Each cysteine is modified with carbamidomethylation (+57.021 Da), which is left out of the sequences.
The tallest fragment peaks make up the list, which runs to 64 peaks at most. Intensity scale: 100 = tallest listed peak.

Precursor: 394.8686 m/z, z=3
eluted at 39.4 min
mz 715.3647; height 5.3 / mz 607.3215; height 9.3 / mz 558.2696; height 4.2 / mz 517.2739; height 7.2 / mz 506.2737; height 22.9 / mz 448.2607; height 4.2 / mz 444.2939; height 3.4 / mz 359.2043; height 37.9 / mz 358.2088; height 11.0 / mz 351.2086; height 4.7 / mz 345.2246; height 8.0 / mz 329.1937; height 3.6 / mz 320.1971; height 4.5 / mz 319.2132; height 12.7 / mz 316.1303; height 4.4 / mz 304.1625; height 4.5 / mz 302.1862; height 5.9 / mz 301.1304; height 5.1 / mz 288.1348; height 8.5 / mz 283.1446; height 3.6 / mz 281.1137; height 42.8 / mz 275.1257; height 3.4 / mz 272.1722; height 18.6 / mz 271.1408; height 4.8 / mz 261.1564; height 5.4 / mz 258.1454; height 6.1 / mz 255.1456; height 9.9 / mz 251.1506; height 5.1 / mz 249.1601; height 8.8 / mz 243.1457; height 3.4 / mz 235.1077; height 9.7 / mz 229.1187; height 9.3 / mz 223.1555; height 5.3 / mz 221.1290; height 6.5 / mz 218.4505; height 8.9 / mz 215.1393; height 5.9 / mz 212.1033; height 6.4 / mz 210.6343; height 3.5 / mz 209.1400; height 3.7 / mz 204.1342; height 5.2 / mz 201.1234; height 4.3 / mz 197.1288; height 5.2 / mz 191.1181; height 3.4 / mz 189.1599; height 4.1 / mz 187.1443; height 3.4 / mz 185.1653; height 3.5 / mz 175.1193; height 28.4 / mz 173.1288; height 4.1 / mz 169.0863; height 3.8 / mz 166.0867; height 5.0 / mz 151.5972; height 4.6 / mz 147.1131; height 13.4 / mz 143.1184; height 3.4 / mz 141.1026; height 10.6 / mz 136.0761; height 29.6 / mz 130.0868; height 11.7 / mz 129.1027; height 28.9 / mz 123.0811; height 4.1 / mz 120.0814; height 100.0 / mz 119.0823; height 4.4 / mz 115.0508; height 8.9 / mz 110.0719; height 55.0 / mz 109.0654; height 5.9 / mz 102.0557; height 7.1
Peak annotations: {"175.1193": "y1", "272.1722": "y2", "359.2043": "y3", "506.2737": "y4", "607.3215": "y5", "304.1625": "y5^2", "255.1456": "y2-NH3", "316.1303": "b3-H2O", "558.2696": "b4-H2O", "102.0557": "a1", "120.0814": "F immonium"}
Suggested sequence: EGFK(+114.04)TFSPR
Reliability: 99%
Also possible: none
Modifications: a diglycine remnant of ubiquitin on K4
Calculated monoisotopic mass: 1181.5829 Da
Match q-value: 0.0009
Species: Homo sapiens
Order not fixed by the main ion series: E1-K4

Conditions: organism=Homo sapiens. Sample conditions: strain: U2OS; material: cells; treatment: MG132 (proteasome inhibitor); dose: 10 µM; time: 4 h; medium: DMEM with 10% fetal bovine serum; extract: diGly (K-ε-GG) antibody enrichment; fraction: pool P1. Digestion of the proteins employed trypsin. For these measurements the instrument was Q Exactive and fragmentation was done by HCD.